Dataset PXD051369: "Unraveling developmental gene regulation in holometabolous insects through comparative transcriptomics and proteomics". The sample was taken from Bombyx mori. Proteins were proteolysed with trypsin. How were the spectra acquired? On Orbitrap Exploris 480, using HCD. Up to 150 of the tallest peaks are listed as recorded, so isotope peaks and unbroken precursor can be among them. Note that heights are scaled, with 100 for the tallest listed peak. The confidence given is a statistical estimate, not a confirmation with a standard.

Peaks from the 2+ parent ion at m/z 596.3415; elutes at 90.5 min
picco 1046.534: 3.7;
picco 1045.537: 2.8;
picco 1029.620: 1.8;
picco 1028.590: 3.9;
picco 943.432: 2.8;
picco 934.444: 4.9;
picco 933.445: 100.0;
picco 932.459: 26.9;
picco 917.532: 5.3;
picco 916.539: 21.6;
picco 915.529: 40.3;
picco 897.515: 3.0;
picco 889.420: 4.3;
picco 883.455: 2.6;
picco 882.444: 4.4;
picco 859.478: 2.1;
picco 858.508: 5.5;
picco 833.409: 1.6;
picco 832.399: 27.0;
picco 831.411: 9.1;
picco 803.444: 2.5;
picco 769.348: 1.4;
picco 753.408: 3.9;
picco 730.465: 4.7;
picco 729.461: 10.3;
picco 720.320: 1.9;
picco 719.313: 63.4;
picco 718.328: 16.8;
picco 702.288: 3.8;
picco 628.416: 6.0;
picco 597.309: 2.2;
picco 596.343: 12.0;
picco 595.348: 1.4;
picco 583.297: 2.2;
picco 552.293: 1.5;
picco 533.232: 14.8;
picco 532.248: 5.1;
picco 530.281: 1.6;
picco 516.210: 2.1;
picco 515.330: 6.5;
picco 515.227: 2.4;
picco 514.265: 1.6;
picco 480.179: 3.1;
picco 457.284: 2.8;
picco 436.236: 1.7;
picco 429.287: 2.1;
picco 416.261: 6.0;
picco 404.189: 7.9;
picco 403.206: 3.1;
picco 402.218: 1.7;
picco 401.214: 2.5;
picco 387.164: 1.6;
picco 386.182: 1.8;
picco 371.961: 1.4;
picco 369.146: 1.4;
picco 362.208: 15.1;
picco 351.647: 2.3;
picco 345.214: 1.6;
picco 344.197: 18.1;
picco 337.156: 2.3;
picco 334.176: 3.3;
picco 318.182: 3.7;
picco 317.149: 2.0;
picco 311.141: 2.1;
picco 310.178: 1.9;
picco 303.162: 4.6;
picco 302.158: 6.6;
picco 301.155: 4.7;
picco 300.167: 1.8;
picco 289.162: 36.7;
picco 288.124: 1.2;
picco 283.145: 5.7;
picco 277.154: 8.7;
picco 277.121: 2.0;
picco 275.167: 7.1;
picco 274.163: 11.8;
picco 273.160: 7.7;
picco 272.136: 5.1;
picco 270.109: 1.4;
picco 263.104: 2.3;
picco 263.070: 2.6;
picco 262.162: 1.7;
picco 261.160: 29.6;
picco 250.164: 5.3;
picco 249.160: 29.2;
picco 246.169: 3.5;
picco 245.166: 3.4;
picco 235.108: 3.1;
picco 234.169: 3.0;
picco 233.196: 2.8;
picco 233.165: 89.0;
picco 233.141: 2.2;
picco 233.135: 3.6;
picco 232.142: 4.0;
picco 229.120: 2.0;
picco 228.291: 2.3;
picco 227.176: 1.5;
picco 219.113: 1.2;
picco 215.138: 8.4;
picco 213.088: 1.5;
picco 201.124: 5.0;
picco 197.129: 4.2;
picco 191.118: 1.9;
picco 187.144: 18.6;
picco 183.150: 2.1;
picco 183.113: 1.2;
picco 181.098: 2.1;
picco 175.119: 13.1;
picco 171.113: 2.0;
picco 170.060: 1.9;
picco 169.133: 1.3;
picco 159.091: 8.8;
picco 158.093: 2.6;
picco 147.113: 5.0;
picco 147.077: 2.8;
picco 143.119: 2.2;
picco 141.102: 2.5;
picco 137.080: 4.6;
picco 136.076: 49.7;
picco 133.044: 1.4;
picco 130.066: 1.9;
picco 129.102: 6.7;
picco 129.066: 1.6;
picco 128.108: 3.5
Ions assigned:
- 175.119: y1 +R
- 232.142: y2 +G
- 416.261: y4 +AL
- 515.330: y5 +V
- 628.416: y6 +L
- 729.461: y7 +T
- 858.508: y8 +E
- 915.529: y9 +G
- 277.154: b2 +YL
- 334.176: b3 +G
- 158.093: y1-NH3
- 897.515: y9-H2O
- 249.160: a2
- 596.343: precursor²⁺
- 136.076: immonium Y
- 137.080: immonium Y M+1
- 250.164: a2 M+1
- 730.465: y7 M+1
- 916.539: y9 M+1
Best match: YLGETLVALGR (99%)
Mods: none | Calculated monoisotopic mass: 1190.6659 Da | Share of listed intensity explained: 24% | Bond coverage: 8 of 10 | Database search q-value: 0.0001 | Neutral mass: 1190.668 Da | Residues whose order the peaks leave open: Y1-L2, A8-L9
Another precursor seems to contribute: FITLWENNR [z=2] - b2 261.160, y2 289.162, b3 362.208, y3 403.206, y4 532.248, y5 718.328, y6 831.411, y7 932.459, y8 1045.537